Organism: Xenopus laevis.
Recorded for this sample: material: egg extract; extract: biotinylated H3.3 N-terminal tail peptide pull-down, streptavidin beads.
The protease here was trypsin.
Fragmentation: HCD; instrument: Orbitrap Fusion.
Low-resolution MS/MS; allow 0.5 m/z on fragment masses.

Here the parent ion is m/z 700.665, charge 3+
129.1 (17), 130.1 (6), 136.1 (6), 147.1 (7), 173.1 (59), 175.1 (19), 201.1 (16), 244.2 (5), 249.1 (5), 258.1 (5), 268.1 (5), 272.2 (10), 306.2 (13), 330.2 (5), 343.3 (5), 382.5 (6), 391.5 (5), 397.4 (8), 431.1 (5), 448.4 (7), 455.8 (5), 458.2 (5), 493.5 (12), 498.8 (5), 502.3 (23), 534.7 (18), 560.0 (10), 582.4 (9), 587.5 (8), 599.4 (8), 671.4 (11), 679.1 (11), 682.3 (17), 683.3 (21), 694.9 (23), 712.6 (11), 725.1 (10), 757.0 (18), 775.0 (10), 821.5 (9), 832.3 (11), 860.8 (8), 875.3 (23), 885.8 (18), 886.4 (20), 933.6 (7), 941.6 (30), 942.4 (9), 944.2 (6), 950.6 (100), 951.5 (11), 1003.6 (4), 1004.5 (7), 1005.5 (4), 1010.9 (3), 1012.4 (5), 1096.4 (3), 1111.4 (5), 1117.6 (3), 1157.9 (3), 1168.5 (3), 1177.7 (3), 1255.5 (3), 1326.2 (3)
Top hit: SIEEETRNHEAQIQEMR (confidence 99%)
Modifications: none | Elemental formula: C84H138N28O33S | Calculated monoisotopic mass: 2098.9702 Da | Bonds covered: 10 of 16 | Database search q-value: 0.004 | Observed mass: 2098.973 Da | Order not fixed by the main ion series: S1-I2, T6-R7, N8-H9, A11-Q12, I13-E15
Peaks accounted for:
129.1 17 ?
130.1 6 ?
136.1 6 ?
147.1 7 ?
173.1 59 a2
175.1 19 y1
201.1 16 b2
244.2 5 ?
249.1 5 ?
258.1 5 ?
268.1 5 ?
272.2 10 ?
306.2 13 y2
330.2 5 b3
343.3 5 ?
382.5 6 ?
391.5 5 ?
397.4 8 ?
431.1 5 ?
448.4 7 ?
455.8 5 ?
458.2 5 ?
493.5 12 ?
498.8 5 ?
502.3 23 ?
534.7 18 ?
560.0 10 ?
582.4 9 ?
587.5 8 ?
599.4 8 ?
671.4 11 ?
679.1 11 ?
682.3 17 ?
683.3 21 ?
694.9 23 p-H2O+++
712.6 11 b12++
725.1 10 ?
757.0 18 y12++
775.0 10 ?
821.5 9 y13++
832.3 11 ?
860.8 8 ?
875.3 23 y7
885.8 18 ?
886.4 20 y14++
933.6 7 ?
941.6 30 ?
942.4 9 ?
944.2 6 ?
950.6 100 y15++
951.5 11 ?
1003.6 4 ?
1004.5 7 y8
1005.5 4 y8 isotope
1010.9 3 ?
1012.4 5 ?
1096.4 3 b9
1111.4 5 ?
1117.6 3 ?
1157.9 3 ?
1168.5 3 ?
1177.7 3 ?
1255.5 3 y10
1326.2 3 ?